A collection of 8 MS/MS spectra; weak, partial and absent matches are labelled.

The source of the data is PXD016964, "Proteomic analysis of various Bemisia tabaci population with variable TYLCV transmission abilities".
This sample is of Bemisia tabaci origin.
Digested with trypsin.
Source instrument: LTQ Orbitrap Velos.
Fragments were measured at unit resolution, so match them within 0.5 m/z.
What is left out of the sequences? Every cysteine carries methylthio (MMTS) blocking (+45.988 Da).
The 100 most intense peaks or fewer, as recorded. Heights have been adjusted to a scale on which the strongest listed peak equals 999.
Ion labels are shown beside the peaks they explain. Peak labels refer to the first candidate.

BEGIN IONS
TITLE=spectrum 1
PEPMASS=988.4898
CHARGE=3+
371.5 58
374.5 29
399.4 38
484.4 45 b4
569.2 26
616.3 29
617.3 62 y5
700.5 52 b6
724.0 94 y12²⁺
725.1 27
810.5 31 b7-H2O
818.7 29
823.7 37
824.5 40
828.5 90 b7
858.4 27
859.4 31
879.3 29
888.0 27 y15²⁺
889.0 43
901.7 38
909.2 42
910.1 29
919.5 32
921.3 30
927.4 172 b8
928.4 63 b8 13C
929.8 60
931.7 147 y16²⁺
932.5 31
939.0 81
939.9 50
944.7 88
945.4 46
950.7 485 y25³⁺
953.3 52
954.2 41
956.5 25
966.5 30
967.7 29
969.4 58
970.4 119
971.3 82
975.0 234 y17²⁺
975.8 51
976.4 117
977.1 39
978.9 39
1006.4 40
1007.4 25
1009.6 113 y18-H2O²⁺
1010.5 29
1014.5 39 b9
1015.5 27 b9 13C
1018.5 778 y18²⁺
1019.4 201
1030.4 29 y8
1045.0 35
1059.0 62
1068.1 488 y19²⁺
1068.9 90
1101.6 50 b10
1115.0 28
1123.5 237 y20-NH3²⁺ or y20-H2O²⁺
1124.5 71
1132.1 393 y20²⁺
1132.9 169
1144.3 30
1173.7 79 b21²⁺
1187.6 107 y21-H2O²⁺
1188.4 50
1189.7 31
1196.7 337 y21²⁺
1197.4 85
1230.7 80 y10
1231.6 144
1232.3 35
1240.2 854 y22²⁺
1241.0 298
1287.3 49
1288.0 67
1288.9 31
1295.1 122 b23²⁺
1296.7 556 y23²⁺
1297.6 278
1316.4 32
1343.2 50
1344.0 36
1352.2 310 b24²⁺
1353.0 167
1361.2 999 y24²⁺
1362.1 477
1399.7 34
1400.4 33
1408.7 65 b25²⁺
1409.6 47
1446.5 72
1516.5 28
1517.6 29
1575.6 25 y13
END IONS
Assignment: IKELSEQVSSSQAESESLRQENENLK selected as M+1 (99%)

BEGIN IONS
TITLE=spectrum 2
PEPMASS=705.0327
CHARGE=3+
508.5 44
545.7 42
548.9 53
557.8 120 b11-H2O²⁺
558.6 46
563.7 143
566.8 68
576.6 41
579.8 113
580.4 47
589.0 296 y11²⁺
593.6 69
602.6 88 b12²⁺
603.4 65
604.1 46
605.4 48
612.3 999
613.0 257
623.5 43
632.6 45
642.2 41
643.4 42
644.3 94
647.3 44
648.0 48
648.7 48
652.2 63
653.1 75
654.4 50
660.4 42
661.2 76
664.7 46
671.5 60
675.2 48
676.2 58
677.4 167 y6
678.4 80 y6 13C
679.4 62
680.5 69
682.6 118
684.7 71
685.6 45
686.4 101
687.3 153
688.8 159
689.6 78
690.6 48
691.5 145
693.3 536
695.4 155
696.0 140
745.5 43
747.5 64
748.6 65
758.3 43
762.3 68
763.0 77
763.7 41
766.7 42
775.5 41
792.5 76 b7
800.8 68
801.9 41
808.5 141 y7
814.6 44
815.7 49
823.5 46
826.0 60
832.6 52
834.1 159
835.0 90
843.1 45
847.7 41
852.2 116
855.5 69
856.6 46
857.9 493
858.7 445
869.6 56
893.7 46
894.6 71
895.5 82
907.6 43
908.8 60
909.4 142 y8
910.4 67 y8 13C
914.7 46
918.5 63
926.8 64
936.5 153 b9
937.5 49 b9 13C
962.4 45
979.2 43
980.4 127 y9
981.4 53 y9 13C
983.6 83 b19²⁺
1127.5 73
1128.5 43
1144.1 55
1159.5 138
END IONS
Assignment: IDHISLIGSPVATMNMGDLK selected as M+1 (99%)

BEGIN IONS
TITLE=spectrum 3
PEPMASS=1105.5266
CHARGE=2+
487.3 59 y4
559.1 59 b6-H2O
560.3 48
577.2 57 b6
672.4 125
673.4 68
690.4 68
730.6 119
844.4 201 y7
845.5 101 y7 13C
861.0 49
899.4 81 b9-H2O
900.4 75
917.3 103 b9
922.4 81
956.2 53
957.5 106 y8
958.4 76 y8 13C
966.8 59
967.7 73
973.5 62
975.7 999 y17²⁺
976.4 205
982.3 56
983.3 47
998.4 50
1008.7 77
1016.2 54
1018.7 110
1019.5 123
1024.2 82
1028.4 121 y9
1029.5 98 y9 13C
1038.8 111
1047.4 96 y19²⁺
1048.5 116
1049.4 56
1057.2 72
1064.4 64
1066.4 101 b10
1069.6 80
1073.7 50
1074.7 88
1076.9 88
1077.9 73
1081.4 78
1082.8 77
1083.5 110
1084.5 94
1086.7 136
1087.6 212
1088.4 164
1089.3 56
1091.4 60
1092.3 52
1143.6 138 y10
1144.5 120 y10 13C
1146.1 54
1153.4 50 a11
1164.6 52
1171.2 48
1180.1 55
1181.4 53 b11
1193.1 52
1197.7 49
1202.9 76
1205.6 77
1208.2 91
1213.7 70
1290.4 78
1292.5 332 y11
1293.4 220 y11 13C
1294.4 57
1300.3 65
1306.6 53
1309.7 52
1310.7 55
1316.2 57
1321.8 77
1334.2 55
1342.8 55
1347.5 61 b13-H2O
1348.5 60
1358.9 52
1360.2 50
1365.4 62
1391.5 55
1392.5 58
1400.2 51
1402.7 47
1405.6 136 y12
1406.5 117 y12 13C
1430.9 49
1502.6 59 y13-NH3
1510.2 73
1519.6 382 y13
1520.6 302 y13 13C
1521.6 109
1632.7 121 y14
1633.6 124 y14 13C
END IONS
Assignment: N(+0.98)GSPGYINLCDALNGWQLVK selected as M+1 (90%)

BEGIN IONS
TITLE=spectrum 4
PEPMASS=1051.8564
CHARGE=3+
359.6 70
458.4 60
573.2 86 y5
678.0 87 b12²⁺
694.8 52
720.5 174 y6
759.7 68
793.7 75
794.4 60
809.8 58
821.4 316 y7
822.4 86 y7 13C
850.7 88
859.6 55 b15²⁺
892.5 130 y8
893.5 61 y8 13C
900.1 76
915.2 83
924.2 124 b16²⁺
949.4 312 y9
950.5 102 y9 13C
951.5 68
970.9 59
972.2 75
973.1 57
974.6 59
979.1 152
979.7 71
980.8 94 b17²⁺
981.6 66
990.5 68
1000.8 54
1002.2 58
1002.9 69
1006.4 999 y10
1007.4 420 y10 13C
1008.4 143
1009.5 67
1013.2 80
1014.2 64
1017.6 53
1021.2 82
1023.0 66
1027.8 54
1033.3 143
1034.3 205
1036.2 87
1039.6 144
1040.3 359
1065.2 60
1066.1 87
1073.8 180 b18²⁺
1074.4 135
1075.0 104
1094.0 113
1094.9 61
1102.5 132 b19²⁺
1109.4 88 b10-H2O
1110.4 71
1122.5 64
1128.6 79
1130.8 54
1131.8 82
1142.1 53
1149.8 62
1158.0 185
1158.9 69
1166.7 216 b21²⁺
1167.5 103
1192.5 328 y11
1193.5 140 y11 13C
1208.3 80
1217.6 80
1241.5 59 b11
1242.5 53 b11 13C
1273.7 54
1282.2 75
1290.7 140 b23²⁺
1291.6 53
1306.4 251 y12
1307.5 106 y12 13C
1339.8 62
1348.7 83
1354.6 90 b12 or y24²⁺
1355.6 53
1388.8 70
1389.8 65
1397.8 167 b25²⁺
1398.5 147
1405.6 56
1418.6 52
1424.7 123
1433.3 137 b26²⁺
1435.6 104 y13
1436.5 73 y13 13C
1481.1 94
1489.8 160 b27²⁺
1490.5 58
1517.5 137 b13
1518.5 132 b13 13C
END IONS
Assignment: ISPFVAHNFNNLYSLENWGGATFDVALR selected as M+1 (65%); or ISPFVAHNFN(+0.98)NLYSLENWGGATFDVALR (5%); or ISPFVAHN(+0.98)FNNLYSLENWGGATFDVALR (5%)

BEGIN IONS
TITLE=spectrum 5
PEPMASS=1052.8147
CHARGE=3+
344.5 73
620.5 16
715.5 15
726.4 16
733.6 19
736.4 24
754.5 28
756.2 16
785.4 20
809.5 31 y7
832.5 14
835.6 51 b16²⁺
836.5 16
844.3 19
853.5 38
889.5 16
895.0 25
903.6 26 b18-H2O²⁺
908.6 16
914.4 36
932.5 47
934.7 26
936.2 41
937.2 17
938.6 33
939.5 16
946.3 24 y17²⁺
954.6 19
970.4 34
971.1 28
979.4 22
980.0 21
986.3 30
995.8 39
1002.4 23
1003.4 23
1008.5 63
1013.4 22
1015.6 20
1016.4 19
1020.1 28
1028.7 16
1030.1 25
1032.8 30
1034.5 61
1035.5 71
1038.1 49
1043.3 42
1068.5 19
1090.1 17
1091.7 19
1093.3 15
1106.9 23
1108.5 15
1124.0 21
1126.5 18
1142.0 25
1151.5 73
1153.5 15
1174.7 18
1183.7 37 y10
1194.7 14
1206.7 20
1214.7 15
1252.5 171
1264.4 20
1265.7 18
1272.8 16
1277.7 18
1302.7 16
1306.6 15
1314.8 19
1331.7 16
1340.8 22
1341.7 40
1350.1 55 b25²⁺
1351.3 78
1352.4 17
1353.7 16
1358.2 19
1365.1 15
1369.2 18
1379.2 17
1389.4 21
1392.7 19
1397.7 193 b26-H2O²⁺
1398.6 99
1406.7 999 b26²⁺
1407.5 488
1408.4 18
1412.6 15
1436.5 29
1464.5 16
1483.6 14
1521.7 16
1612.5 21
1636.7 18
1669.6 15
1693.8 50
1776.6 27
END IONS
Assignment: WVLNGDGHVASEFAEGGPCQFVHQSLPID selected as M+1 (90%)

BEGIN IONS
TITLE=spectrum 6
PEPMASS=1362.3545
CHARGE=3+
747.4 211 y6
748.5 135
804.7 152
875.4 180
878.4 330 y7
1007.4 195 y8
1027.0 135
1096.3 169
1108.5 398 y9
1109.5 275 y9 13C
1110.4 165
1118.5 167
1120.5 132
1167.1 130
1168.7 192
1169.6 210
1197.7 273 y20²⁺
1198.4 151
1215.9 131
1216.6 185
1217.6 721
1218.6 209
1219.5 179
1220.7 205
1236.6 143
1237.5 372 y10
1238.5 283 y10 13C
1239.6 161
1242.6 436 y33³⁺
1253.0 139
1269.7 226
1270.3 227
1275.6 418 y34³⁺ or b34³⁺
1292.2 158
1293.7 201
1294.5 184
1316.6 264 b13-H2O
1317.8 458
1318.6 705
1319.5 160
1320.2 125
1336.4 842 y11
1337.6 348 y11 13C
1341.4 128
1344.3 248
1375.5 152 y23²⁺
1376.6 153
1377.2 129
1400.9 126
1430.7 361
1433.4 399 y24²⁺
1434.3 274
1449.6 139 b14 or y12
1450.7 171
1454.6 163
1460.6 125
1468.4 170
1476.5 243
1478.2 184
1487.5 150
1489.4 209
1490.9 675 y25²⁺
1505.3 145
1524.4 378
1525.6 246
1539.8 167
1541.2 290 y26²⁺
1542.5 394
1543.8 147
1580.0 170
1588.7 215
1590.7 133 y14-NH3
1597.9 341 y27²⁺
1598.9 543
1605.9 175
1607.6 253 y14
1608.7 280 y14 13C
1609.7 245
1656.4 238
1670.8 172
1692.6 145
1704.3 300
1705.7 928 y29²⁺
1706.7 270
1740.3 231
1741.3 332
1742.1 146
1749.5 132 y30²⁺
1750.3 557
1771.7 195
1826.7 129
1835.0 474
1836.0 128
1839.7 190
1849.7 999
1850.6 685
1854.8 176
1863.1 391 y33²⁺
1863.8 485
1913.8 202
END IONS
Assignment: IFVGGLSTDLTDDDIKNYFAQYGTIVETEMPFDKIK selected as M+1 (98%)

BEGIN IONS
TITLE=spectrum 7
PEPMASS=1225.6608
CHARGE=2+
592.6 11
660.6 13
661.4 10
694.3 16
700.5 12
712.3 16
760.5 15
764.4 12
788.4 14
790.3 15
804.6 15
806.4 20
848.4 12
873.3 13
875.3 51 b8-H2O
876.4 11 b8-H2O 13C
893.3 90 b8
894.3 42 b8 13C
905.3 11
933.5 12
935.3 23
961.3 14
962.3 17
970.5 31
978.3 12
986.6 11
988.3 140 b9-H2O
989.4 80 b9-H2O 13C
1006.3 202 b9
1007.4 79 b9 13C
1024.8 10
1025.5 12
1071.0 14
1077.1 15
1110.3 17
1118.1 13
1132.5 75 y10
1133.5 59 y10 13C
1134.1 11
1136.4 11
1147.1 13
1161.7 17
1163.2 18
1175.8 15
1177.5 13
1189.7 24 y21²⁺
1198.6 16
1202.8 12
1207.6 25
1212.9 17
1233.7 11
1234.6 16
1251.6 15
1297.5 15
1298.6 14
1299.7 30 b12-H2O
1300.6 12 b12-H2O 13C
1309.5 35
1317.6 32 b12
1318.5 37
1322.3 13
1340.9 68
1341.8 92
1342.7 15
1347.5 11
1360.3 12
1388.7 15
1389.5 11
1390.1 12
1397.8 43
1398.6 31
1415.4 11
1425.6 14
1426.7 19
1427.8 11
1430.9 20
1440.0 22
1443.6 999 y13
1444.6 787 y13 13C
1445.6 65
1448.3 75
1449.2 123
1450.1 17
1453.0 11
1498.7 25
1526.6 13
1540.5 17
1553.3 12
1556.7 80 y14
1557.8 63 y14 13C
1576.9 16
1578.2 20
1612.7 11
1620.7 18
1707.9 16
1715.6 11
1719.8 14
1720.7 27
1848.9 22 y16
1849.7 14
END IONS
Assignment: AELATDEYIPLTPVMEGFVILK selected as M+1 (90%)

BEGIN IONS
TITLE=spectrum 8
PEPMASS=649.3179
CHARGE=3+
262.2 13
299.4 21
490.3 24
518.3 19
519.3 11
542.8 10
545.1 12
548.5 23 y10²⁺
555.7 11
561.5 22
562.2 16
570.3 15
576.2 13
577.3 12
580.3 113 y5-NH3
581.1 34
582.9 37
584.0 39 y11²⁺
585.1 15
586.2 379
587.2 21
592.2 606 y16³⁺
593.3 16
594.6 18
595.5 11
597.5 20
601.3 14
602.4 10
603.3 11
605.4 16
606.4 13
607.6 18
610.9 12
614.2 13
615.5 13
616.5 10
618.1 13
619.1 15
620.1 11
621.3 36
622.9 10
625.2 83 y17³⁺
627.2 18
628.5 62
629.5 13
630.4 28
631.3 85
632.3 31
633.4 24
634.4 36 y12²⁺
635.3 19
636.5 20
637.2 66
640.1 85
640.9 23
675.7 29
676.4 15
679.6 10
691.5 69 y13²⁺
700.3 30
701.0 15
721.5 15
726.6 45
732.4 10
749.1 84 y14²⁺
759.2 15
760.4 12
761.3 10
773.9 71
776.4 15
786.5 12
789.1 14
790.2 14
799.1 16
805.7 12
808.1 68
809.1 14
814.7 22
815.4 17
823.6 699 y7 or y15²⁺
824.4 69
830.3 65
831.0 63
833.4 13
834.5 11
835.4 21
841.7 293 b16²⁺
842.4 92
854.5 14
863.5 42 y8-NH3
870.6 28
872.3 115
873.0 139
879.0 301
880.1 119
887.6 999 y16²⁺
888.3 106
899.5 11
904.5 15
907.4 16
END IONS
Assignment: AVQCDNTATNGLIHVVDK selected as M+2 (98%)